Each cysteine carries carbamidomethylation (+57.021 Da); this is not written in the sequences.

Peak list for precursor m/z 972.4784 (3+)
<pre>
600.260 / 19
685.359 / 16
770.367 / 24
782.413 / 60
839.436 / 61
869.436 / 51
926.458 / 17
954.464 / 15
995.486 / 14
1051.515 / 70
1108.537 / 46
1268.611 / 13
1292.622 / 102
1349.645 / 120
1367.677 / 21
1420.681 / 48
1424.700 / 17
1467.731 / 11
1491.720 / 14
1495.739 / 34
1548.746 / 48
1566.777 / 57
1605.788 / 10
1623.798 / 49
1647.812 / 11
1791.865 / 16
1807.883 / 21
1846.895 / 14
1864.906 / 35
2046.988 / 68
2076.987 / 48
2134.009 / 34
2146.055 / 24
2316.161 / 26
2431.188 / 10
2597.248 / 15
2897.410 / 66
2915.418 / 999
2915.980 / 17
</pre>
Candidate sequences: no reliable match
Neutral mass: 2914.413 Da

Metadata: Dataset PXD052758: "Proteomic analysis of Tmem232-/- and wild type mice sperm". Species: Mus musculus. The sample: material: sperm from caudal epididymis; time: 8 weeks old; multiplexed genotypes: Tmem232 knockout and wild type. Protease used: trypsin. Recorded on timsTOF Pro. The peak lists were processed by MaxQuant, which moves fragments of known charge to their 1+ m/z.